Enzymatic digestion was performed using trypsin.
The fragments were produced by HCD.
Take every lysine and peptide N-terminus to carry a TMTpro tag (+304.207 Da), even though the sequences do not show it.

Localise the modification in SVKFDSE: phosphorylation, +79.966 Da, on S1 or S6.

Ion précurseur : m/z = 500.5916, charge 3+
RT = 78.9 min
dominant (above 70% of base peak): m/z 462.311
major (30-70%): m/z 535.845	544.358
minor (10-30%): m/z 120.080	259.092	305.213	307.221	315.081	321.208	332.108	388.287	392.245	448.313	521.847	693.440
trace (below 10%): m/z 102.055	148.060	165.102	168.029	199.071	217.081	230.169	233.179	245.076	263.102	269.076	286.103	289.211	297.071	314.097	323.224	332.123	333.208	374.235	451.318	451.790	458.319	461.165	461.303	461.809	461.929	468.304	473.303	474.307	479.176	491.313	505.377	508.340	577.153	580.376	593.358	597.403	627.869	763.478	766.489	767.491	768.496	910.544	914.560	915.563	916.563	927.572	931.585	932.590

b1 at 392.245, b3^2 at 462.311 and b4^2 at 535.845 can be matched with the modification on S6, but not with it on S1. The modification lies on S6, hence SVKFDS(ph)E.

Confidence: secure, 99%
Assignments: 102.055 (immonium E), 120.080 (immonium F), 148.060 (y1), 217.081 (y2-H3PO4), 305.213 (whole tag), 332.108 (y3-H3PO4), 392.245 (b1), 462.311 (b3^2), 473.303 (b2-H2O), 479.176 (y4-H3PO4), 491.313 (b2), 535.845 (b4^2), 577.153 (y4), 593.358 (b5^2), 627.869 (b6-H3PO4^2)